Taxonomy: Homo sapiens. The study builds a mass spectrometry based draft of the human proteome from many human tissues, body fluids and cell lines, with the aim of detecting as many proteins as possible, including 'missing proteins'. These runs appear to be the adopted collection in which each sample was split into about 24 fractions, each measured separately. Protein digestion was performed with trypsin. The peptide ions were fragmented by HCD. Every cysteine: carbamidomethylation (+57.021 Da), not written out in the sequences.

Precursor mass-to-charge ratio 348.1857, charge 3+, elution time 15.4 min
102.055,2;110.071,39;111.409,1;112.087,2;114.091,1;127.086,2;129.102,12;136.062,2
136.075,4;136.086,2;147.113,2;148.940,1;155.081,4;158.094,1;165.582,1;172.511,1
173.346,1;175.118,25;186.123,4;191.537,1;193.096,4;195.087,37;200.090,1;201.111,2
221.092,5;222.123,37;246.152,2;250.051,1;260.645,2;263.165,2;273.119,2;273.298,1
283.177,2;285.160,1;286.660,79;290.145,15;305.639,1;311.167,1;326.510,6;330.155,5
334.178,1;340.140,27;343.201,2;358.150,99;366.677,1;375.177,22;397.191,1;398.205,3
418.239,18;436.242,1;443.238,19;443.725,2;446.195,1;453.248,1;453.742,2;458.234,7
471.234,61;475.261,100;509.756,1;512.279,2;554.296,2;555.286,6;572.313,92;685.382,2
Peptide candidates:
* HGYIPGKN[Deamidated]R, 99%
Modified residues: deamidation on N8; Monoisotopic mass: 1041.5356 Da; Share of listed intensity explained: 85%; Backbone bonds with an ion: 8 of 8; Neutral mass: 1041.535 Da
Interpreted peaks: 475.26 -> y4; 358.15 -> b3; 572.31 -> y5; 286.66 -> y5^2; 471.23 -> b4; 110.07 -> Imm-H; 195.09 -> b2; 340.14 -> b3-H2O; 175.12 -> y1; 443.24 -> a4; 418.24 -> y3; 290.15 -> y2; 458.23 -> y4-NH3; 555.29 -> y5-NH3; 330.16 -> a3; 221.09 -> GY internal; 193.10 -> GY-CO internal; 155.08 -> PG internal; 136.08 -> Imm-Y; 186.12 -> GK internal; 398.21 -> PGKN[Deamidated] internal; 201.11 -> y3-NH3^2; 283.18 -> PGK internal; 343.20 -> y6^2; 273.12 -> y2-NH3; 112.09 -> Imm-R-NH3; 127.09 -> PG-CO internal; 453.25 -> y8^2; 334.18 -> GYI internal; 158.09 -> y1-NH3